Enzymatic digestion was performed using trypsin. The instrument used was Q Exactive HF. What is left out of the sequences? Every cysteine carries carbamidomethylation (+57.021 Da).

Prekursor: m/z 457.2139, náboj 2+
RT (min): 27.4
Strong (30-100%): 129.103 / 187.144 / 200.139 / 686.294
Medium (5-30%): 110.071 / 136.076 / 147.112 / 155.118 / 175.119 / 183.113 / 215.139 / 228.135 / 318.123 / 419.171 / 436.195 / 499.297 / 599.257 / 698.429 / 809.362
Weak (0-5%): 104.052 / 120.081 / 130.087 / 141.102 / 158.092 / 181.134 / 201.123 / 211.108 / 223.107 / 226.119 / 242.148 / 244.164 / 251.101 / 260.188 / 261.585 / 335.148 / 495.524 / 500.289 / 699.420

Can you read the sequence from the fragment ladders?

Since the precursor at m/z 457.2139 has charge 2+, its neutral mass is 912.413 Da.

Stepping through the y ions from the C-terminus, beginning from water plus a proton (19.018):
y1 175.119: +156.101 = R
y2 335.148: +160.029 = C(+57.02)
y3 436.195: +101.047 = T
y4 599.257: +163.062 = Y
y5 686.294: +87.037 = S
Last y ion to whole peptide (MH+): 227.13 = a gap, perhaps A + R, or L/I + N, or Q + V

Reading, N- to C-terminus: [gap 227.13]SYTCR (unresolved stretches are given as masses).

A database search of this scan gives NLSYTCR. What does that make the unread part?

227.13 = NL (calculated 227.127)
The peptide's calculated mass is 912.412 Da.

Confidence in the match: almost certain, 99%
Peaks accounted for:
immonium Y 136.076
y1-NH3 158.092
y1 175.119
internal-LS-H2O 183.113
a2 200.139
internal-LS 201.123
b2-NH3 211.108
internal-SY-CO 223.107
b2 228.135
internal-SY 251.101
y2-NH3 318.123
y2 335.148
y3-NH3 419.171
y3 436.195
y4 599.257
y5 686.294